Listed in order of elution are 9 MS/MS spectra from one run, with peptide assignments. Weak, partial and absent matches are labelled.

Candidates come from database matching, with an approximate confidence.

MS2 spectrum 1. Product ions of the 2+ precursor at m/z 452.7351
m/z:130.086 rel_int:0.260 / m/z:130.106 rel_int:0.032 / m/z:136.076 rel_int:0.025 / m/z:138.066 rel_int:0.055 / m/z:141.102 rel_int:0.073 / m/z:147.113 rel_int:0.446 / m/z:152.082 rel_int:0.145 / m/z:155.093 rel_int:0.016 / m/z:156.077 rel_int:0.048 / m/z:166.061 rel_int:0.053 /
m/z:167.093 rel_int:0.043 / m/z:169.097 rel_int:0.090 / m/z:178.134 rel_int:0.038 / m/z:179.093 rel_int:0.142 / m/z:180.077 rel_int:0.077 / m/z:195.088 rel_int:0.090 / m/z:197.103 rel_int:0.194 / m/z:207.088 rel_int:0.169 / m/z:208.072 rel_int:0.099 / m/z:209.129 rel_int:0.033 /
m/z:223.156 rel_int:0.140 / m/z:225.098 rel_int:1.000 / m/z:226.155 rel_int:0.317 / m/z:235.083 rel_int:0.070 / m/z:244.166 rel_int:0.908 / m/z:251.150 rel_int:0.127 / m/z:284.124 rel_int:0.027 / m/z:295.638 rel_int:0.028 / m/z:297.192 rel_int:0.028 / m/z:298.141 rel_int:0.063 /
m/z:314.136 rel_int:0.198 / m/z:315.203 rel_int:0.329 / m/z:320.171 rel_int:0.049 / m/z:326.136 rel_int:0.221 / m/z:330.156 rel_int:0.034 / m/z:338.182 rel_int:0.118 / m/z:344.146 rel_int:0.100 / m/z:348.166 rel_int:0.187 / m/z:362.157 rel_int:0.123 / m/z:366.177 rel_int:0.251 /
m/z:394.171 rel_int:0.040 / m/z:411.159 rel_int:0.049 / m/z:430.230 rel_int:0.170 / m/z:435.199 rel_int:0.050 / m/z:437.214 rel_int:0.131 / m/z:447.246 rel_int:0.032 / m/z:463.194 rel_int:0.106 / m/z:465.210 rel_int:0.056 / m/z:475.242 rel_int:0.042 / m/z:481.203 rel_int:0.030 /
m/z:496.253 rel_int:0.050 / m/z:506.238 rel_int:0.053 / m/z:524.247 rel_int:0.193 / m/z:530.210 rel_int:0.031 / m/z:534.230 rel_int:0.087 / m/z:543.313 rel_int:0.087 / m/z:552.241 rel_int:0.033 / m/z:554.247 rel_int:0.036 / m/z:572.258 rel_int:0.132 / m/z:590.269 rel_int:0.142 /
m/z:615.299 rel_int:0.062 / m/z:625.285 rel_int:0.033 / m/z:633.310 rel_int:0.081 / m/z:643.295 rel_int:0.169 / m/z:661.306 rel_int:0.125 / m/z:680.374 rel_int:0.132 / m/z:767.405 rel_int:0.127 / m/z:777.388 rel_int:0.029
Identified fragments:
147.113  y1 +K
244.166  y2 +P
680.374  y6
767.405  y7 +S
225.098  b2 +HS
411.159  b4 +AD
524.247  b5 +L
661.306  b6 +H
130.086  y1-NH3
226.155  y2-H2O
207.088  b2-H2O
506.238  b5-H2O
643.295  b6-H2O
197.103  a2
496.253  a5
633.310  a6
223.156  internal LH-CO
251.150  internal LH
366.177  internal DLH
437.214  internal ADLH
Assignment: HSADLHPK 65%; or HSADLPHK 10%; or something else 25%
Two adjacent residues could be the other way round.
Neutral mass: 903.456 Da

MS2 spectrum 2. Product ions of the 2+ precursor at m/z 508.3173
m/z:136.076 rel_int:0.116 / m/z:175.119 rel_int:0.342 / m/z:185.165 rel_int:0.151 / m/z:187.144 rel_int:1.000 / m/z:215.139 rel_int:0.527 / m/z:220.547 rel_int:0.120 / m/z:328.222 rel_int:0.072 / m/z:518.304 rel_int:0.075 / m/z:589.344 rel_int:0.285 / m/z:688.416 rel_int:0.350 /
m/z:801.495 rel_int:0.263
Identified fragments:
175.119  y1 +R
688.416  y6
801.495  y7 +L
215.139  b2 +LT
328.222  b3 +L
187.144  a2
Assignment: LTLNAKSIR 90%
Modifications: none
Molecular formula: C44H82N14O13
Precursor error: +1.4 ppm
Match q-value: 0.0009
Neutral mass: 1014.620 Da

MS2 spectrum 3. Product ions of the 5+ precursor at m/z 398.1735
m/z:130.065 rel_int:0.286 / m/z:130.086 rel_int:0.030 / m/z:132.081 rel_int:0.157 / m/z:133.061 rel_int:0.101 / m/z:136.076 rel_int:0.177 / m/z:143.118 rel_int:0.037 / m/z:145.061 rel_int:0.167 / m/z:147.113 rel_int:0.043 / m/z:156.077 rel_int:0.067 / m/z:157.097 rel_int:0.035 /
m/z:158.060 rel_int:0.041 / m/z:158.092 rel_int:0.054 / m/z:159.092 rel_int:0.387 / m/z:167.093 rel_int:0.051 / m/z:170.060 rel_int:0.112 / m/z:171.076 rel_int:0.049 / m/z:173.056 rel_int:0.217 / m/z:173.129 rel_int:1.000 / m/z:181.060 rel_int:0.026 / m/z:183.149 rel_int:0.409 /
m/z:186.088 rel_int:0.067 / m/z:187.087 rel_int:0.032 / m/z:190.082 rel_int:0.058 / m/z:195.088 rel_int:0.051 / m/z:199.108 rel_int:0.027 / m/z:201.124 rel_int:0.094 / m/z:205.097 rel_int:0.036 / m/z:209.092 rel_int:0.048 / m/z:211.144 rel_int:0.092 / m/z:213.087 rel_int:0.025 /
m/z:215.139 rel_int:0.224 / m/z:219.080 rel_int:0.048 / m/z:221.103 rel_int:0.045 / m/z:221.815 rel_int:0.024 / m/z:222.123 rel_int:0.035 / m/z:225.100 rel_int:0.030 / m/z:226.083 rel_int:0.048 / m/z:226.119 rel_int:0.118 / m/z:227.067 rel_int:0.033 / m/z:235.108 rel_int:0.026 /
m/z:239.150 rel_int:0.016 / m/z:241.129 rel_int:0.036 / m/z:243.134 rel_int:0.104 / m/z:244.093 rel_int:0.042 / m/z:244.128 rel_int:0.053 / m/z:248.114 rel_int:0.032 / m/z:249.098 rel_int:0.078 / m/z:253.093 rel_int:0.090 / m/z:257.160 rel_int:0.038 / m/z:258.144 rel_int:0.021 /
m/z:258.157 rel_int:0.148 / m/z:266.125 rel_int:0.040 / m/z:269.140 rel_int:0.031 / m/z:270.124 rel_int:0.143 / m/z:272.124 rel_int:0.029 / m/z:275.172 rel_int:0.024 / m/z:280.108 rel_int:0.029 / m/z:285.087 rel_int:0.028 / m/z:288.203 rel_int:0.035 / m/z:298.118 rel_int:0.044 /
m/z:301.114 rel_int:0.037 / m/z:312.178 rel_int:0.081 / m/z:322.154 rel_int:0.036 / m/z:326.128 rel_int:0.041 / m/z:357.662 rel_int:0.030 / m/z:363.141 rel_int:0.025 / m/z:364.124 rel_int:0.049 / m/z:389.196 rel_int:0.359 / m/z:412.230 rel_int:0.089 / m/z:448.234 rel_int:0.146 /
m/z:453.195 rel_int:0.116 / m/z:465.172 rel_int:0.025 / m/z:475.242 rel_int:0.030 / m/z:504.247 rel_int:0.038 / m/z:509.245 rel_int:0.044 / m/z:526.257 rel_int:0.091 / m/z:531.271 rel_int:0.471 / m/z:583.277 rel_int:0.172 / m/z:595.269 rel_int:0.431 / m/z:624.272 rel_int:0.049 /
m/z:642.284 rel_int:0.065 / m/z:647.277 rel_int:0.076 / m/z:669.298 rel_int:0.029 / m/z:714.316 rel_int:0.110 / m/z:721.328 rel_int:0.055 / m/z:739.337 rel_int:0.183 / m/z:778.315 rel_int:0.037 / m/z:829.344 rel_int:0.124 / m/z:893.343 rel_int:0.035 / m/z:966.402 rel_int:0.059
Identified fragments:
322.154  y2 +M[Oxidation]R
453.195  y3 +M
647.277  y5 +GH
778.315  y6 +M
893.343  y7 +D
157.097  b2 +VG
272.124  b3 +D
158.092  y1-NH3
258.157  y2-CH4SO
389.196  y3-CH4SO
526.257  y4-CH4SO
583.277  y5-CH4SO
714.316  y6-CH4SO
829.344  y7-CH4SO
966.402  y8-CH4SO
244.128  a3
159.092  immonium W
Assignment: VGDQWDKQHDMGHMM[Oxidation]R 75%; or VGDQWDKQHDMGHM[Oxidation]MR 15%
Same sequence; the site is what is uncertain.
Neutral mass: 1985.831 Da

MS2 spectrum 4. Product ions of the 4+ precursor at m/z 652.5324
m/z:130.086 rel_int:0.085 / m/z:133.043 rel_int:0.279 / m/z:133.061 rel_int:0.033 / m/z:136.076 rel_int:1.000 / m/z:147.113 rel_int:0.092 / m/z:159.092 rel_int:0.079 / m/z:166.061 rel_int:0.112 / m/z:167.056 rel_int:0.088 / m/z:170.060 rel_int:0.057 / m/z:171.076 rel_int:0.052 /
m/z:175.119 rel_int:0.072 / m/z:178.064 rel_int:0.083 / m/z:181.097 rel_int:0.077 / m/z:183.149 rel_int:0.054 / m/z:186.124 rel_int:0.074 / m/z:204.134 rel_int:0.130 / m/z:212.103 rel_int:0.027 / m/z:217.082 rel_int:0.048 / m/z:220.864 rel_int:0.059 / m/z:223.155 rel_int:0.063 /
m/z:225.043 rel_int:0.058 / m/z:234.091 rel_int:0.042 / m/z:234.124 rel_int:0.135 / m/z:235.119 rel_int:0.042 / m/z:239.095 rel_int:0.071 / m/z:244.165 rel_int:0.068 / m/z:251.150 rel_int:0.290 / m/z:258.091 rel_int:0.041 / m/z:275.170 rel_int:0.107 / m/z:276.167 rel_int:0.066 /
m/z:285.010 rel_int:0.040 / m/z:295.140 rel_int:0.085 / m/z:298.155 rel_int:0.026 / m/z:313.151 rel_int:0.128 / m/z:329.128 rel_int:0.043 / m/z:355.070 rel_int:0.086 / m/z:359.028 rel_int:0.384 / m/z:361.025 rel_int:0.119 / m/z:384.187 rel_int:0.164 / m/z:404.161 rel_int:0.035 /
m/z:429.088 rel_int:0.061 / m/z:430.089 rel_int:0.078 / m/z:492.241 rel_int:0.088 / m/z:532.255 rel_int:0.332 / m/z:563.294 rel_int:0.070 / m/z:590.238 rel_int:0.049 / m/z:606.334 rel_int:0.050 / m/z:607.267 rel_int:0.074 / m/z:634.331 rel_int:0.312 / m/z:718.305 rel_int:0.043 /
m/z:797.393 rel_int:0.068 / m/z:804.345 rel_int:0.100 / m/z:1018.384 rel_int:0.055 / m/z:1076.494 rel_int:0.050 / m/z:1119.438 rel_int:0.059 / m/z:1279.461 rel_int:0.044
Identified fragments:
147.113  y1 +K
204.134  y2 +G
275.170  y3 +A
532.255  y5 +PC[Carbamidomethyl]
1076.494  y9
251.150  b2 +LH
563.294  b5 +PSQ
634.331  b6 +A
797.393  b7 +Y
130.086  y1-NH3
186.124  y2-H2O
223.155  a2
606.334  a6
217.082  internal TD
235.119  internal HP
258.091  internal PC[Carbamidomethyl]
295.140  internal PSQ-H2O
313.151  internal PSQ
329.128  internal PC[Carbamidomethyl]A
384.187  internal PSQA
133.043  immonium C(cam)
136.076  immonium Y
Assignment: LHPSQAYC[Carbamidomethyl]TDDNEC[Carbamidomethyl]LRDPC[Carbamidomethyl]AGK 90%
Modifications: carbamidomethylation on C8, carbamidomethylation on C14 and carbamidomethylation on C19
Molecular formula: C105H163N33O39S3
Precursor error: +2.2 ppm
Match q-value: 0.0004
Neutral mass: 2606.100 Da

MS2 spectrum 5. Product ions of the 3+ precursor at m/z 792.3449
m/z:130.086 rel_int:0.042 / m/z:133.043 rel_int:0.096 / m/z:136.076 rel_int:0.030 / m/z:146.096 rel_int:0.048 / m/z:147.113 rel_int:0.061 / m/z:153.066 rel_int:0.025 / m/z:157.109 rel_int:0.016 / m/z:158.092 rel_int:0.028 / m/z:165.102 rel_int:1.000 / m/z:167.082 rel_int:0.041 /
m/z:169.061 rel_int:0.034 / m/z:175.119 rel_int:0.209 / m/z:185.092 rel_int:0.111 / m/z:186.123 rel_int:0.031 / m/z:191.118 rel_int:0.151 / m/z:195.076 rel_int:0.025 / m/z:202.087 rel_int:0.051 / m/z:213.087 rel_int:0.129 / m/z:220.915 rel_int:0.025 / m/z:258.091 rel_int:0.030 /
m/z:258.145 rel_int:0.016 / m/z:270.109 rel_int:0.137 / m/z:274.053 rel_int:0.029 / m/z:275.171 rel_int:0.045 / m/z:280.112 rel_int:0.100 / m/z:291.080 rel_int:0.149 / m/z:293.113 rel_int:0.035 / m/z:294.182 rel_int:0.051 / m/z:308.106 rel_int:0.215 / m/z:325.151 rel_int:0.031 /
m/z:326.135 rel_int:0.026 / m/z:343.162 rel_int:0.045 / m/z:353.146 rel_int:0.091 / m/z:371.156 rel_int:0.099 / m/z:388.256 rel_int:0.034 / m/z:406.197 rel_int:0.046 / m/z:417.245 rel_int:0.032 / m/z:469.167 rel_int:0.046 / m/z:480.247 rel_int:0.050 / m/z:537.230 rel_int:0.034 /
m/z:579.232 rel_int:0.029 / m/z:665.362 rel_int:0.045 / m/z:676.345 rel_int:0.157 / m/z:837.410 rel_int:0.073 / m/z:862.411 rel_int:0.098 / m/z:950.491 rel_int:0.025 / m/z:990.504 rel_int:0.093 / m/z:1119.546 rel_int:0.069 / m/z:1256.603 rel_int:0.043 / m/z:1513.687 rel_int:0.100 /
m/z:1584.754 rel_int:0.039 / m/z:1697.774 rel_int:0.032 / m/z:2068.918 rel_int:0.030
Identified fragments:
175.119  y1 +R
417.245  y3 +LE
676.345  y5 +C[Carbamidomethyl]V
862.411  y7 +AD
990.504  y8 +K
1119.546  y9 +E
1256.603  y10 +H
1513.687  y12 +PC[Carbamidomethyl]
1697.774  y14 +PS
308.106  b2 +FC[Carbamidomethyl]
157.109  y1-H2O
158.092  y1-NH3
280.112  a2
270.109  internal PDG
343.162  internal GTPS
371.156  internal PDGT
579.232  internal PSPC[Carbamidomethyl]H
133.043  immonium C(cam)
Assignment: FC[Carbamidomethyl]PDGTPSPC[Carbamidomethyl]HEKADC[Carbamidomethyl]VLER 99%
Modifications: carbamidomethylation on C2, carbamidomethylation on C10 and carbamidomethylation on C16
Molecular formula: C98H151N29O34S3
Precursor error: -0.5 ppm
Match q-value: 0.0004
Neutral mass: 2374.013 Da

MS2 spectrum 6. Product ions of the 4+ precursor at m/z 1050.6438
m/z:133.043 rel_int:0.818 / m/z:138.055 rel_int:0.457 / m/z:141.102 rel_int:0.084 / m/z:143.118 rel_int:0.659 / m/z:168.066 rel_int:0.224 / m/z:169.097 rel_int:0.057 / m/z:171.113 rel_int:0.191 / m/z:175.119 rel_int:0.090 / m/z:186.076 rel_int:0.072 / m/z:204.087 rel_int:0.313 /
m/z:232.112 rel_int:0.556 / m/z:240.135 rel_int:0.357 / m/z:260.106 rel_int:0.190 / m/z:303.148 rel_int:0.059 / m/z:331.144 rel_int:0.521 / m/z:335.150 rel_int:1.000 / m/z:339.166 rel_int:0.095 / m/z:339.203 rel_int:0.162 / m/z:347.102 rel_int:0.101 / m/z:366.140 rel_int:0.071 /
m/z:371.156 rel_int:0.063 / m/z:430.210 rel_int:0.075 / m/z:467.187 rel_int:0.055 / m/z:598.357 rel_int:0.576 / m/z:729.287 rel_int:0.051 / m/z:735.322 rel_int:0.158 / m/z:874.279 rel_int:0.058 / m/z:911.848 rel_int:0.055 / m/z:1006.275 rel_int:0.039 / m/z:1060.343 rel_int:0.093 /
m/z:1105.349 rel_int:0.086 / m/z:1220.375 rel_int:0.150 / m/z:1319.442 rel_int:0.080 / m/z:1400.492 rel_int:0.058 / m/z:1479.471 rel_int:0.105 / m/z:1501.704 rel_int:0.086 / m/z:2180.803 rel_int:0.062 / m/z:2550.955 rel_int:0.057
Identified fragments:
175.119  y1 +R
335.150  y2 +C[Carbamidomethyl]
735.322  y5 +ERD
1400.492  y10
911.848  y14++
2180.803  y17 +WGD
2550.955  y21
171.113  b2 +GI
331.144  b3 +C[Carbamidomethyl]
430.210  b4 +V
143.118  a2
303.148  a3
347.102  internal C[Carbamidomethyl]GE
371.156  internal DPTG
467.187  internal HDVD
133.043  immonium C(cam)
Assignment: GIC[Carbamidomethyl]VC[Carbamidomethyl]GEC[Carbamidomethyl]SC[Carbamidomethyl]HDVDPTGDWGDIHGDTC[Carbamidomethyl]EC[Carbamidomethyl]DERDC[Carbamidomethyl]R 90%
Modifications: carbamidomethylation on C3, carbamidomethylation on C5, carbamidomethylation on C8, carbamidomethylation on C10, carbamidomethylation on C27, carbamidomethylation on C29 and carbamidomethylation on C34
Molecular formula: C161H243N53O66S7
Precursor error: +3.1 ppm
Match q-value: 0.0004
Neutral mass: 4198.546 Da

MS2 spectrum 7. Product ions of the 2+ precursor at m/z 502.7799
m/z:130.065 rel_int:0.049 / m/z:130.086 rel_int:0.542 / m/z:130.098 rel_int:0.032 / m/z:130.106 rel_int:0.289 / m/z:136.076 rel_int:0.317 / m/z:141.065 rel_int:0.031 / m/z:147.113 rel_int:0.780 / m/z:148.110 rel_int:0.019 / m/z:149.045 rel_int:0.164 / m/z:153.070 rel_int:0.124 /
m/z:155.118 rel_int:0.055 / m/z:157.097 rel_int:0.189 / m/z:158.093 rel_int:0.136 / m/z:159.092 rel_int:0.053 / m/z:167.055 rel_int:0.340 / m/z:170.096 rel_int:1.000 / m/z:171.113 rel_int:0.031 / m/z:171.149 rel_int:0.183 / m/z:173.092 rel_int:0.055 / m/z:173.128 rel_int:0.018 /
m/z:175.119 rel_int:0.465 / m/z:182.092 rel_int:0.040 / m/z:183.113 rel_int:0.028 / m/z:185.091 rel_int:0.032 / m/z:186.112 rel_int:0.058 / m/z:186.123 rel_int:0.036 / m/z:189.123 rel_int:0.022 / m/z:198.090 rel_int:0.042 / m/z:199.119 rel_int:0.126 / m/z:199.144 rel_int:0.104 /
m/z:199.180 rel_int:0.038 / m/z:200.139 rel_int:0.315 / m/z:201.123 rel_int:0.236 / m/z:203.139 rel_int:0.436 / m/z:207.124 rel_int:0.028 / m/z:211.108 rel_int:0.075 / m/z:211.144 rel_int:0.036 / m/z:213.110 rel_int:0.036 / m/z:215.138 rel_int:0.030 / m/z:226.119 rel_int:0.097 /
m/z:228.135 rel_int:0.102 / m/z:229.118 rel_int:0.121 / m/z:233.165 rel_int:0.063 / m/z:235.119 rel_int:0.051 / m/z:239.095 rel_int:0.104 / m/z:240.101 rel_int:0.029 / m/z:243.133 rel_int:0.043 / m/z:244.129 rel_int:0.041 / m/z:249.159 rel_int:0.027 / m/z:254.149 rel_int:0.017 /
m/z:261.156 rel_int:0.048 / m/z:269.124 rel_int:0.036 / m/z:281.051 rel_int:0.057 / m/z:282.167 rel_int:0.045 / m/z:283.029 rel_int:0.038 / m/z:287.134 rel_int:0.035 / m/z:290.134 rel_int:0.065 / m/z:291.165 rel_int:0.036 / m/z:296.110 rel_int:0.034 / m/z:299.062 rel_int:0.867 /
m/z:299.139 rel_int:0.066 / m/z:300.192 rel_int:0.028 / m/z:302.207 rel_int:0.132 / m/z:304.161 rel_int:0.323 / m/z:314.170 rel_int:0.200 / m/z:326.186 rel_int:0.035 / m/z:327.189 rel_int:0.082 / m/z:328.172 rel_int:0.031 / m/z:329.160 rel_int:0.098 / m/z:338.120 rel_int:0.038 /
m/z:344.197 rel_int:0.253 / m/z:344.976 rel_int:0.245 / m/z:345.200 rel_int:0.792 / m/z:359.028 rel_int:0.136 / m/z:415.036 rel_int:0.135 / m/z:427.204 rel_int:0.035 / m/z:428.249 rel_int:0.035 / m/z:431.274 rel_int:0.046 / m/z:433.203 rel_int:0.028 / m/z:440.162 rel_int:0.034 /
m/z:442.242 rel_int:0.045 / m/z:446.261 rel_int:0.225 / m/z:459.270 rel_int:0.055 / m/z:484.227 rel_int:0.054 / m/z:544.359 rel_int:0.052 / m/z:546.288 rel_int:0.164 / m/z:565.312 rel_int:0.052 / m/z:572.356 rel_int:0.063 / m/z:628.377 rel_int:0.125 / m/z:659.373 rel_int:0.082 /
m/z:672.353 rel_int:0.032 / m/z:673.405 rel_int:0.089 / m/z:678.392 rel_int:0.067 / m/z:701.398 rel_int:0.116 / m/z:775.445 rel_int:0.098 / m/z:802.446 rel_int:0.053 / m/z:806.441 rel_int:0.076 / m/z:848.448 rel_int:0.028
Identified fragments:
175.119  y1 +R
304.161  y2 +E
433.203  y3 +E
546.288  y4 +I
848.448  y7 +SKS
459.270  b4
572.356  b5 +I
701.398  b6 +E
158.093  y1-NH3
287.134  y2-NH3
442.242  b4-NH3
431.274  a4
544.359  a5
Assignment: RSKSIEER 90%
Modifications: none
Molecular formula: C40H73N15O15
Precursor error: +4.2 ppm
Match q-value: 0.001
Neutral mass: 1003.545 Da

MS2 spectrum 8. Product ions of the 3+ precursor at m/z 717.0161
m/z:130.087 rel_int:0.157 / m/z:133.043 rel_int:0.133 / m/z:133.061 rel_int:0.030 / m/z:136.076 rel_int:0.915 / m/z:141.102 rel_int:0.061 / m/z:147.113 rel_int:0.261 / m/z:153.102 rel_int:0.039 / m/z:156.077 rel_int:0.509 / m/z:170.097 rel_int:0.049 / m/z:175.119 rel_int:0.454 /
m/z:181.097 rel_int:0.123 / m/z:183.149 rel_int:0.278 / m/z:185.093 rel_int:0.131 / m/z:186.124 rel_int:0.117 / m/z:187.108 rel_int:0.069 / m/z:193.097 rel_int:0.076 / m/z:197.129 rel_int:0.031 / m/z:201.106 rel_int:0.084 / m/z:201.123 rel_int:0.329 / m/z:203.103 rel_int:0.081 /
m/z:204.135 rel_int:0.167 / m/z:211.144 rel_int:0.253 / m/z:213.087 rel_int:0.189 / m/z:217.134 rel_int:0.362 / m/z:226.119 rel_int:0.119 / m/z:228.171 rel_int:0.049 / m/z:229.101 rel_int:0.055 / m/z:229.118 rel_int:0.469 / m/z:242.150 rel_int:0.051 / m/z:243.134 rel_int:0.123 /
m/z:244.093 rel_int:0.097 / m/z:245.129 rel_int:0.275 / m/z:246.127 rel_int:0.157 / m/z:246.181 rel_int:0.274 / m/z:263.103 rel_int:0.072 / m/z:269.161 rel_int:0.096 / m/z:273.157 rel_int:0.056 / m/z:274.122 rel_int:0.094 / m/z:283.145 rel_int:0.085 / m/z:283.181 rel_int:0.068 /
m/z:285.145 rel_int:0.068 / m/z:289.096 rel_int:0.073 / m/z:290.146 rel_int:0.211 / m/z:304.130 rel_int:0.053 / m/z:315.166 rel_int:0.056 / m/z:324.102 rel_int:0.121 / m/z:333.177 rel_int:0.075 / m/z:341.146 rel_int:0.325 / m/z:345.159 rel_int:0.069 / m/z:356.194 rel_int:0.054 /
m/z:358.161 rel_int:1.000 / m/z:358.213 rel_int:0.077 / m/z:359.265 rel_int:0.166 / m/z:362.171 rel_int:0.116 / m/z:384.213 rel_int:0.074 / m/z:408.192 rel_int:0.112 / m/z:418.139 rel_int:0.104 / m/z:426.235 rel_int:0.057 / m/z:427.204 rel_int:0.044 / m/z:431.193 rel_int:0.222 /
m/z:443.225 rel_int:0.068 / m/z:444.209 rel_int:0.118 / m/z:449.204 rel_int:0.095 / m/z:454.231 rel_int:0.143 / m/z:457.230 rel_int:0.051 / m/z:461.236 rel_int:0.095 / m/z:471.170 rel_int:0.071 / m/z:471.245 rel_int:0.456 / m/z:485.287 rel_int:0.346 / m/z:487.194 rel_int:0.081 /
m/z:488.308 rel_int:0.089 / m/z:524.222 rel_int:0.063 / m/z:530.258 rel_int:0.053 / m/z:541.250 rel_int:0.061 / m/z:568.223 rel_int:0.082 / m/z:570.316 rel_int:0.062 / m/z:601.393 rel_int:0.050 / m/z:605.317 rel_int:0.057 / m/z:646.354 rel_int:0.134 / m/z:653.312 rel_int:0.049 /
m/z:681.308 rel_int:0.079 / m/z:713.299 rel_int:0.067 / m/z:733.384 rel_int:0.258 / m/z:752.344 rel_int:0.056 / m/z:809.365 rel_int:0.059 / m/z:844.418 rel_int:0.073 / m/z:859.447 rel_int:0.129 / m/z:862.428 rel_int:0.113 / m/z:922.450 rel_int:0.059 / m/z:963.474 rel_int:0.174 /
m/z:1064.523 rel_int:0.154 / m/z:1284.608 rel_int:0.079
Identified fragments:
147.113  y1 +K
204.135  y2 +G
333.177  y3 +E
461.236  y4 +Q
646.354  y6 +GK
733.384  y7 +S
862.428  y8 +E
963.474  y9 +T
1064.523  y10 +T
1284.608  y12 +GY
211.144  b2 +LP
358.213  b3 +F
681.308  b5 +YC[Carbamidomethyl]
922.450  b8 +LAG
130.087  y1-NH3
186.124  y2-H2O
187.108  y2-NH3
315.166  y3-H2O
443.225  y4-H2O
444.209  y4-NH3
844.418  y8-H2O
183.149  a2
653.312  a5
242.150  internal LAG
273.157  internal SGK
345.159  internal C[Carbamidomethyl]LA
408.192  internal PFY
471.170  internal FYC[Carbamidomethyl]
568.223  internal PFYC[Carbamidomethyl]
752.344  internal PFYC[Carbamidomethyl]LA
133.043  immonium C(cam)
136.076  immonium Y
Assignment: LPFYC[Carbamidomethyl]LAGYTTESGKQEGK 99%
Modifications: carbamidomethylation on C5
Molecular formula: C96H145N23O31S
Precursor error: +3.1 ppm
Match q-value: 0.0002
Neutral mass: 2148.026 Da

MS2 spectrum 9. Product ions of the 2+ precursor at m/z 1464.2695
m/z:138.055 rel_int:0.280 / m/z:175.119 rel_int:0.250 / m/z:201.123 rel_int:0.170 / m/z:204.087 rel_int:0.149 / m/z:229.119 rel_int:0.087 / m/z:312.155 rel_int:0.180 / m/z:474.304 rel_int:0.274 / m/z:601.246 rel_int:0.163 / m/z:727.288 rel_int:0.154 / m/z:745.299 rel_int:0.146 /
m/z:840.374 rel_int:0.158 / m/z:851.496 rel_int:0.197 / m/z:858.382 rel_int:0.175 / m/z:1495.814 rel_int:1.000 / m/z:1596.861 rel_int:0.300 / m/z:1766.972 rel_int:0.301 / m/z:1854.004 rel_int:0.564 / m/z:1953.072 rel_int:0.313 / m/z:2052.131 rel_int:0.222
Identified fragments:
175.119  y1 +R
474.304  y4 +SVL
851.496  y7 +YTI
1495.814  y13
1596.861  y14 +T
1766.972  y16 +GL
1854.004  y17 +S
1953.072  y18 +V
2052.131  y19 +V
229.119  b2 +EV
312.155  b3-H2O
601.246  b6-H2O
745.299  b8-H2O
858.382  b9-H2O
201.123  a2
Assignment: EVTSDSGSIVVSGLTPGVEYVYTISVLR 90%
Modifications: none
Molecular formula: C130H211N31O45
Precursor error: +2.4 ppm
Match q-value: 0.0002
Neutral mass: 2926.524 Da

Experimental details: Species of origin: Equus caballus. Conditions of this sample: material: synovial fluid; health: osteochondrosis; extract: ProteoMiner low-abundance protein enrichment, on-bead tryptic digest. Proteins were subjected to digestion with trypsin. Mass spectrometer used: Q Exactive.